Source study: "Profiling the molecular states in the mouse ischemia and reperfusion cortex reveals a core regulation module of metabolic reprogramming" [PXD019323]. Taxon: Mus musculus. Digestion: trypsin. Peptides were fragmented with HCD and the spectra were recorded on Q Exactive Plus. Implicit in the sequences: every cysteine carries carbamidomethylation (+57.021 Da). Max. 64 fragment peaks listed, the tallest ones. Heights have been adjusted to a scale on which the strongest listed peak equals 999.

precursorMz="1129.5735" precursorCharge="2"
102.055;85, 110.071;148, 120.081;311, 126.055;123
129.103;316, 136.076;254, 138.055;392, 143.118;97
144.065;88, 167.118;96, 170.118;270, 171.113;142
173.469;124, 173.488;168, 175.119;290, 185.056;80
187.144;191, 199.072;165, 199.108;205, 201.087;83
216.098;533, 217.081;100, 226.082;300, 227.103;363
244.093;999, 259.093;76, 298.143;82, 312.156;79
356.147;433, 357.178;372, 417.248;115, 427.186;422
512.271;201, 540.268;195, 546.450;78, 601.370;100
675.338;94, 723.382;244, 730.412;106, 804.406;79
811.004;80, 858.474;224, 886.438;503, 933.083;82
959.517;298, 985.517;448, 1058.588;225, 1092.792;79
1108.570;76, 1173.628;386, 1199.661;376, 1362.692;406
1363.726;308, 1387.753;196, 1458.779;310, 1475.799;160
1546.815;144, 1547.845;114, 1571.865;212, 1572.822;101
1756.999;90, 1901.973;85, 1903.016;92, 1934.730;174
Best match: NEIPEEALYK(hib)VYTFNSVR, 0.90
Modified residues: hydroxyisobutyrylation on K10
Elemental formula: C103H156N24O33
Theoretical neutral mass: 2257.1267 Da
Precursor error: +2.6 ppm
Share of listed intensity explained: 55%
Bond coverage: 10 of 17
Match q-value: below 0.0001
Protein's organism: Mus musculus
Observed mass: 2257.132 Da
Marked peaks: 175.119 is y(1) +R, 723.382 is y(6), 886.438 is y(7) +Y, 985.517 is y(8) +V, 1199.661 is y(9) +K(hib), 1362.692 is y(10) +Y, 1475.799 is y(11) +L, 1546.815 is y(12) +A, 1901.973 is y(15) +PEE, 244.093 is b(2) +NE, 357.178 is b(3) +I, 1458.779 is y(11)-NH3, 226.082 is b(2)-H2O, 216.098 is a(2), 199.108 is internal-PE-CO, 201.087 is internal-EA, 227.103 is internal-PE, 259.093 is internal-EE, 356.147 is internal-PEE, 427.186 is internal-PEEA, 540.268 is internal-PEEAL, 102.055 is immonium E, 120.081 is immonium F, 136.076 is immonium Y